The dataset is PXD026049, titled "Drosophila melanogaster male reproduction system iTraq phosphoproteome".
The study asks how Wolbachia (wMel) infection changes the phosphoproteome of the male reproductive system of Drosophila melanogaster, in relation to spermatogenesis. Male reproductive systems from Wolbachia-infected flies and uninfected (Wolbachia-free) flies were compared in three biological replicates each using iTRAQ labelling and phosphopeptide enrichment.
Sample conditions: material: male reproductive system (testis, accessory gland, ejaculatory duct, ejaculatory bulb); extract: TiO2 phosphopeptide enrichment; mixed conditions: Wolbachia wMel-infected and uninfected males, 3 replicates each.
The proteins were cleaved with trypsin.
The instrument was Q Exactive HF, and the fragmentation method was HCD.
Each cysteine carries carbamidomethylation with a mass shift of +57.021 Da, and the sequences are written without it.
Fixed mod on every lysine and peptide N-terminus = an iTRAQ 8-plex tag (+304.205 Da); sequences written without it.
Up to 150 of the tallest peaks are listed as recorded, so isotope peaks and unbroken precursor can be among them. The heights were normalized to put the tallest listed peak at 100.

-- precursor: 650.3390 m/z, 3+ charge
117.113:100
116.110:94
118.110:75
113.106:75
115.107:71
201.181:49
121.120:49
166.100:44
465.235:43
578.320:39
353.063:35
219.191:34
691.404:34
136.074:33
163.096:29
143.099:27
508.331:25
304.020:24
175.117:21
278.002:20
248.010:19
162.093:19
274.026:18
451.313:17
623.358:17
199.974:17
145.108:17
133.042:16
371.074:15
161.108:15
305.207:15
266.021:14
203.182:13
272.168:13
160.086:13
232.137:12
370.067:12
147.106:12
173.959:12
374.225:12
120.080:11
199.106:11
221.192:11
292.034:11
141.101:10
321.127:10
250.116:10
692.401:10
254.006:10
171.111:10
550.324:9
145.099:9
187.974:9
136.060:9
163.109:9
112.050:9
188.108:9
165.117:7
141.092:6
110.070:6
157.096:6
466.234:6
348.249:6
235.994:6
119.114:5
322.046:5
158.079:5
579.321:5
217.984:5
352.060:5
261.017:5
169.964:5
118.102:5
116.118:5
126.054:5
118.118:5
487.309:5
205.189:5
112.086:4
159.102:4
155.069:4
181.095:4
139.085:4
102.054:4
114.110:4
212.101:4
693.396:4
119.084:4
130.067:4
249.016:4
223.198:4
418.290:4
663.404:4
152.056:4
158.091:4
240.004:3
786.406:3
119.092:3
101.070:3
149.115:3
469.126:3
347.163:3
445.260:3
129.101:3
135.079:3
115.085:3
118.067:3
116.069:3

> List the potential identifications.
{"CILPTCNYDGK": "99%"}

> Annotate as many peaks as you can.
113.106: reporter
114.110: reporter
115.107: reporter
116.110: reporter
116.118: reporter
117.113: reporter
118.102: reporter
118.110: reporter
118.118: reporter
119.114: reporter
121.120: reporter
133.042: imm. C(cam)
136.074: imm. Y
305.207: cleaved tag
451.313: y1
465.235: b1
466.234: b1+i
508.331: y2
550.324: a2
578.320: b2
579.321: b2+i
623.358: y3
663.404: a3
691.404: b3

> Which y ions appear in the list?
y1, y2 and y3.

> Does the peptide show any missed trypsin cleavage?
None were missed.